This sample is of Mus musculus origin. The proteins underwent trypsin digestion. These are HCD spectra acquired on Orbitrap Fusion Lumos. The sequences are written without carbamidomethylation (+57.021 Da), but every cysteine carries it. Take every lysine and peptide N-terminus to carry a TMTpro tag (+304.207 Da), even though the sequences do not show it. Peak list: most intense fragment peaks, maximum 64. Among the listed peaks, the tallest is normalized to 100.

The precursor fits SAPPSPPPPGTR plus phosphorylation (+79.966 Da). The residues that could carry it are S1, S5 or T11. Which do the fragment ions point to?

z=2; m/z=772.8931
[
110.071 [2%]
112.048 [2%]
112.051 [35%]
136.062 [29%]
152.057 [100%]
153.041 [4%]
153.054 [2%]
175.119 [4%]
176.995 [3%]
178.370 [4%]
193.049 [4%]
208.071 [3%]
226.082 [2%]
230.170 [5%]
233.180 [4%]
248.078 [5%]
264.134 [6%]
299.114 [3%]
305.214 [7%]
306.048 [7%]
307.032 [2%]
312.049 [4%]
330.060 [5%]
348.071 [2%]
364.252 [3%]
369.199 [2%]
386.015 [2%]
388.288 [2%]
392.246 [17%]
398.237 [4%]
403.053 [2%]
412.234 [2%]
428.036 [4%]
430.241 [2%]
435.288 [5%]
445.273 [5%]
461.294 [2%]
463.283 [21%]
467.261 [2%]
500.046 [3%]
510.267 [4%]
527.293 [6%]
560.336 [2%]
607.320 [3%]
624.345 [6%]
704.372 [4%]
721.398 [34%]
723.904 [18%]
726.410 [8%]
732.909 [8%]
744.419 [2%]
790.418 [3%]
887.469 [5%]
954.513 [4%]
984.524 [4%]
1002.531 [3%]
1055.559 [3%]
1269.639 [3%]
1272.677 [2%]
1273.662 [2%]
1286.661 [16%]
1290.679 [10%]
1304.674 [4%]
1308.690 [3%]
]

The site turns out to be S5: SAPPS[Phospho]PPPPGTR. Fits S5, not S1: b1+ at 392.246, b2+ at 463.283 and b3+ at 560.336. The ion evidence from y5+ at 527.293, y6+ at 624.345 and y7+ at 721.398 matches a modified S5 and not a modification on T11.

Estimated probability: 0.99
Matched peaks:
mz,ion
721.398,y7+
463.283,b2+
723.904,p-H3PO4++
392.246,b1+
726.410,b5-H3PO4+
305.214,cleaved tag
527.293,y5+
624.345,y6+
435.288,a2+
445.273,b2-H2O+
887.469,y9-H3PO4+
704.372,y7-NH3+
984.524,y10-H3PO4+
510.267,y5-NH3+
175.119,y1+
790.418,y8-H3PO4+
364.252,a1+
607.320,y6-NH3+
1055.559,y11-H3PO4+
560.336,b3+
412.234,y4-H2O+
430.241,y4+